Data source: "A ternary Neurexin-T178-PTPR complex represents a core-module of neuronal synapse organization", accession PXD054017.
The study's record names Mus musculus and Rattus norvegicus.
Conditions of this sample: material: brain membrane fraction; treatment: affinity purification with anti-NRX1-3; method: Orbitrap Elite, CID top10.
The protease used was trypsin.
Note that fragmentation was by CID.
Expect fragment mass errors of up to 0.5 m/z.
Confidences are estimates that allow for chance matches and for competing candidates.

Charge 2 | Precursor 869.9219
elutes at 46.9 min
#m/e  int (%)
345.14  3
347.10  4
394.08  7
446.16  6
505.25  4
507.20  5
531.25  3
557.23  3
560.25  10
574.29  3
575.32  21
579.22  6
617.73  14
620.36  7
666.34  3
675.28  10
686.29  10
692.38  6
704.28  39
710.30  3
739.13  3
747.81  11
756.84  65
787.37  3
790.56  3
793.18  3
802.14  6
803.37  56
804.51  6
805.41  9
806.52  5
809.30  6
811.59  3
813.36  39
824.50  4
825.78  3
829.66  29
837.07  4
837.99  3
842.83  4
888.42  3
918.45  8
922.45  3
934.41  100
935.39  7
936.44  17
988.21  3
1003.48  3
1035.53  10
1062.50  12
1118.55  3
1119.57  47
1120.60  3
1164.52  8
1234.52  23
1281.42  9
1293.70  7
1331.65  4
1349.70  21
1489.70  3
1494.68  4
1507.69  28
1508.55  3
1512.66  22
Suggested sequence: ILYDDGKMVEEVDGR
ID confidence: very strong, 99%
Calculated monoisotopic mass: 1737.8244 Da; Error: +2.8 ppm; Bonds covered: 13 of 14; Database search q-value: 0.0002; Measured neutral mass: 1737.829 Da
Ion assignments:
- 347.10: y3
- 446.16: y4
- 505.25: b4
- 557.23: y5-H2O
- 560.25: y10++
- 575.32: y5
- 617.73: y11++
- 620.36: b5
- 675.28: y12++
- 686.29: y6-H2O
- 704.28: y6
- 747.81: y13-H2O++
- 756.84: y13++
- 787.37: b7-H2O
- 803.37: y7
- 804.51: y7 isotope
- 805.41: b7
- 806.52: b7 isotope
- 813.36: y14++
- 918.45: b8-H2O
- 934.41: y8
- 935.39: y8 isotope
- 936.44: b8
- 1035.53: b9
- 1062.50: y9
- 1119.57: y10
- 1120.60: y10 isotope
- 1164.52: b10
- 1234.52: y11
- 1293.70: b11
- 1331.65: y12-H2O
- 1349.70: y12
- 1489.70: b13-H2O
- 1494.68: y13-H2O
- 1507.69: b13
- 1508.55: b13 isotope
- 1512.66: y13